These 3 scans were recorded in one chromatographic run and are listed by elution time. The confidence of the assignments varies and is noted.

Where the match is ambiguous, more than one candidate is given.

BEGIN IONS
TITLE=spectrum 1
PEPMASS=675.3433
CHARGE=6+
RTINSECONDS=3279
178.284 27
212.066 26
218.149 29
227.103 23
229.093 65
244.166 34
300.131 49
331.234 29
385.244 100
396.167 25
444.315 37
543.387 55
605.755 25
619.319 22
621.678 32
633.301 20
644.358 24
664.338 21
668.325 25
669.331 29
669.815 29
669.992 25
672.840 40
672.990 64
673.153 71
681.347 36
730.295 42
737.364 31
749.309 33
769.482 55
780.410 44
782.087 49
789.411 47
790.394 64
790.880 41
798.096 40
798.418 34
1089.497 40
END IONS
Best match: NNAITMNHHLYTEAWNKDKTTVHIMPDTPEVILAK with an M+1 precursor
Match probability: 45%
Alternatives: NNAITMNHHLYTEAWN(deam)KDKTTVHIMPDTPEVILAK [5%]; NNAITMN(deam)HHLYTEAWNKDKTTVHIMPDTPEVILAK [5%]; another sequence or form [45%]
Either deamidation, or the instrument picked a heavier isotope.
Fragment matches for the leading candidate: 212.07 (b2-NH3) | 218.15 (y2) | 229.09 (b2) | 300.13 (b3) | 331.23 (y3) | 385.24 (y7(2+)) | 444.32 (y4) | 543.39 (y5) | 769.48 (y7)

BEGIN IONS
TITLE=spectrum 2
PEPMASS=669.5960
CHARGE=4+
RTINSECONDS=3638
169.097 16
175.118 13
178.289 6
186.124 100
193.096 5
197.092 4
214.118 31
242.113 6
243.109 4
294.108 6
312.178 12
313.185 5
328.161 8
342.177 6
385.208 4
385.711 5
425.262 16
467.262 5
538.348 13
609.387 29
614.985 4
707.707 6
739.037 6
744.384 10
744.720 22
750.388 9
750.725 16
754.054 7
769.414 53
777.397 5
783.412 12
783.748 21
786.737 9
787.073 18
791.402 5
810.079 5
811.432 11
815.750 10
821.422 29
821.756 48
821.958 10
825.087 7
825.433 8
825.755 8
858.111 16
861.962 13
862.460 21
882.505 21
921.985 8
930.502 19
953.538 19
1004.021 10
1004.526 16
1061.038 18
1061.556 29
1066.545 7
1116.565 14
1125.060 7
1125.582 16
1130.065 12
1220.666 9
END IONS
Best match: NVNVQNFHTSWKD(-h2o)GLALC(cam)ALIHR
Match probability: 75%
Alternatives: NVNVQNFHTS(-h2o)WKDGLALC(cam)ALIHR [5%]; another sequence or form [20%]
Too few site-determining ions to place the modification firmly.
Fragment matches for the leading candidate: 175.12 (y1) | 186.12 (a2) | 197.09 (b2-NH3) | 214.12 (b2) | 243.11 (internal-QN) | 312.18 (y2) | 313.19 (internal-VNV) | 328.16 (b3) | 342.18 (internal-NVQ) | 385.21 (y6(2+)) | 425.26 (y3) | 538.35 (y4) | 609.39 (y5) | 707.71 (y18(3+)) | 750.39 (y19(3+)) | 750.73 (y19(3+) 13C) | 769.41 (y6) | 783.41 (y20(3+)) | 783.75 (y20(3+) 13C) | 811.43 (y14(2+)) | 821.42 (y21(3+)) | 821.76 (y21(3+) 13C) | 861.96 (y15(2+)) | 862.46 (y15(2+) 13C) | 882.51 (y7) | 921.99 (y16-NH3(2+)) | 930.50 (y16(2+)) | 953.54 (y8) | 1004.02 (y17(2+)) | 1004.53 (y17(2+) 13C) | 1061.04 (y18(2+)) | 1116.57 (y19-NH3(2+)) | 1125.06 (y19(2+)) | 1220.67 (y11)

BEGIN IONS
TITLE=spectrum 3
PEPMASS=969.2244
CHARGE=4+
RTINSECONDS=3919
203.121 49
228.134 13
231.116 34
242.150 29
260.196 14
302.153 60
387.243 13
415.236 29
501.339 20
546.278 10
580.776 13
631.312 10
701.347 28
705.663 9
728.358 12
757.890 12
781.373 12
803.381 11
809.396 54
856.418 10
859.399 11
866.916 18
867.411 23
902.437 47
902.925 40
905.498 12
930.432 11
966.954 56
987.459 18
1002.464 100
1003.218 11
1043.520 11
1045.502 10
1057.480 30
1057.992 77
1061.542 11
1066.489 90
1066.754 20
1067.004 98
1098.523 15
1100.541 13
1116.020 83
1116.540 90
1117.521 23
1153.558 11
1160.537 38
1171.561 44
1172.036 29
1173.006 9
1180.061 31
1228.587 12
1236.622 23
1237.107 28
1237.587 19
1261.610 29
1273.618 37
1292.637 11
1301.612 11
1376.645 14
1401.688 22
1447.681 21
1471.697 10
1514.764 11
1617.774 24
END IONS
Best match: MVALMQEKNDLQLQVQAEADGLADAEERC(cam)DQLIK with an M+1 precursor
Match probability: 85%
Alternatives: another sequence or form [15%]
Fragment matches: 203.12 (a2) | 228.13 (internal-QV) | 231.12 (b2) | 242.15 (internal-LQ) | 260.20 (y2) | 302.15 (b3) | 387.24 (a4) | 415.24 (b4) | 501.34 (y4) | 546.28 (b5) | 580.78 (b10(2+)) | 631.31 (y10(2+)) | 701.35 (b12(2+)) | 757.89 (b13(2+)) | 803.38 (b7) | 809.40 (y14(2+)) | 866.92 (y15(2+)) | 867.41 (y23(3+)) | 902.44 (y16(2+)) | 966.95 (y17(2+)) | 1002.46 (y18(2+)) | 1043.52 (y8-H2O) | 1045.50 (b9) | 1057.48 (y19-H2O(2+)) | 1057.99 (y19-NH3(2+)) | 1061.54 (y8) | 1066.49 (y19(2+)) | 1116.02 (y20(2+)) | 1153.56 (y30(3+)) | 1160.54 (b10) | 1171.56 (y21-NH3(2+)) | 1180.06 (y21(2+)) | 1236.62 (y22(2+)) | 1261.61 (y10) | 1273.62 (b11) | 1376.65 (y11) | 1401.69 (b12) | 1447.68 (y12) | 1471.70 (y26(2+)) | 1514.76 (b13) | 1617.77 (y14)

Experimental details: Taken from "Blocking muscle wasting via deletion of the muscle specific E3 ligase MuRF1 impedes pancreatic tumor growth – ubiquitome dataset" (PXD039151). Species: Mus musculus. The sample: material: tibialis anterior muscle (pooled); extract: diGly (K-ε-GG) ubiquitin remnant peptide enrichment. Digestion protease: trypsin. Spectra were recorded on Orbitrap Fusion Lumos using HCD fragmentation.